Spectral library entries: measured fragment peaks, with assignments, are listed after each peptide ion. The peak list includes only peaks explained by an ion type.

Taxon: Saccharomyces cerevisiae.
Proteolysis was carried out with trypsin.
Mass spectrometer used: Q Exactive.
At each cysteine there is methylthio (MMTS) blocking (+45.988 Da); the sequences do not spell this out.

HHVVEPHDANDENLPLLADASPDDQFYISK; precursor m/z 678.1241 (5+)
234.14	56 = y2
275.13	39 = b2
300.15	9 = internal-LAD
324.23	28 = internal-LPL
328.11	13 = internal-PDD
345.14	11 = internal-ADAS
347.23	27 = y3
356.18	12 = b3-H2O
395.26	12 = internal-PLLA
456.17	9 = internal-PDDQ
473.26	8 = b4
510.29	55 = y4
548.25	10 = y9-NH3++
556.77	43 = y9++
557.26	43 = y9++ M+1
602.30	30 = b5
626.27	28 = b11++
650.25	9 = internal-PHDAND
657.36	27 = y5
690.80	23 = b12++
691.30	28 = b12++ M+1
747.82	100 = b13++
768.39	9 = y6-NH3
785.42	11 = y6
795.35	9 = b14-H2O++
900.44	21 = y7
909.43	13 = b16++
1015.46	25 = y8
1112.53	71 = y9
1199.55	9 = y10
1200.55	9 = y10 M+1
1456.65	10 = y13
P(correct): 99%

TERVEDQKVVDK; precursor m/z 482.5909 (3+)
101.07	12 = imm Q
102.05	7 = imm E
129.10	100 = y1-H2O
130.09	32 = y1-NH3
147.11	41 = y1
203.10	4 = a2
262.14	19 = y2
349.71	13 = y6-H2O++
350.21	23 = y6-NH3++
361.21	6 = y3
460.27	23 = y4
543.28	6 = b9++
730.33	58 = b6
858.39	14 = b7
P(correct): 99%

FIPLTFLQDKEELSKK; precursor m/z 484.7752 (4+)
147.11	29 = y1
233.16	100 = a2
261.16	19 = b2
275.21	5 = y2
294.18	5 = internal-PLT-H2O
312.19	9 = internal-PLT
459.26	8 = internal-PLTF
609.34	7 = y10++
609.84	8 = y10++ M+1
733.40	34 = y6
789.94	7 = y13++
976.52	9 = y8
1104.58	8 = y9
1217.66	7 = y10
P(correct): 99%

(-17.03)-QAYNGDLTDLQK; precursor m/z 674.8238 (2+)
101.07	7 = imm Q
129.10	27 = y1-H2O
130.09	17 = y1-NH3
136.08	100 = imm Y
147.11	25 = y1
257.16	13 = y2-H2O
258.14	6 = y2-NH3
275.17	7 = y2
357.17	5 = internal-DLQ
388.25	14 = y3
503.28	8 = y4
517.20	5 = b5
604.33	23 = y5
717.41	19 = y6
832.44	5 = y7
889.45	29 = y8
986.48	6 = y9-NH3
1003.50	6 = y9
P(correct): 99%